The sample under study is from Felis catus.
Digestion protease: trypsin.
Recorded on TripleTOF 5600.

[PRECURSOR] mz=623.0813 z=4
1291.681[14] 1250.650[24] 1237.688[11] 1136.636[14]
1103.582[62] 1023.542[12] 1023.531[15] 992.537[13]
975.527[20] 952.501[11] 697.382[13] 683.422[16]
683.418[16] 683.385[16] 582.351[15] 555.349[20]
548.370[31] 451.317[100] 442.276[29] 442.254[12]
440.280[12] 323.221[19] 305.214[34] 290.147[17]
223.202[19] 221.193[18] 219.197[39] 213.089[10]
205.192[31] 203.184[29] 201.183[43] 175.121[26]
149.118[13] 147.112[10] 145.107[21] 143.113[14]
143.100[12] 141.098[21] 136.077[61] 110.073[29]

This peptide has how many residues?
The peptide is 16 residues long.

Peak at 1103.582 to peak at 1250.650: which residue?
Gap of 147.068 observed, consistent with residue mass 147.068 for phenylalanine (F).

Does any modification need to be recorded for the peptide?
Yes. The peptide carries the following: an iTRAQ 8-plex tag on the N-terminus and an iTRAQ 8-plex tag on K16.

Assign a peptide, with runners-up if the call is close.
(+304.21)-HLQYEQFVVASGEDMK(+304.21)
Assignment confidence: almost certain, 99%

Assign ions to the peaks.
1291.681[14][unknown] 1250.650[24][b(7)] 1237.688[11][unknown] 1136.636[14][unknown]
1103.582[62][b(6)] 1023.542[12][unknown] 1023.531[15][unknown] 992.537[13][unknown]
975.527[20][b(5)] 952.501[11][unknown] 697.382[13][y(3)] 683.422[16][unknown]
683.418[16][b(3)] 683.385[16][unknown] 582.351[15][y(2)] 555.349[20][b(2)]
548.370[31][unknown] 451.317[100][y(1)] 442.276[29][b(1)] 442.254[12][unknown]
440.280[12][unknown] 323.221[19][unknown] 305.214[34][whole tag] 290.147[17][unknown]
223.202[19][unknown] 221.193[18][unknown] 219.197[39][unknown] 213.089[10][unknown]
205.192[31][unknown] 203.184[29][unknown] 201.183[43][unknown] 175.121[26][unknown]
149.118[13][unknown] 147.112[10][unknown] 145.107[21][unknown] 143.113[14][unknown]
143.100[12][unknown] 141.098[21][unknown] 136.077[61][imm(Y)] 110.073[29][imm(H)]

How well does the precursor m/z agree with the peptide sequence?
The error is +3.2 ppm, given a calculated m/z of 623.0793.

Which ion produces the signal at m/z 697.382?
At m/z 697.382: y(3), corresponding to the last 3 residues (DMK), charge 1+.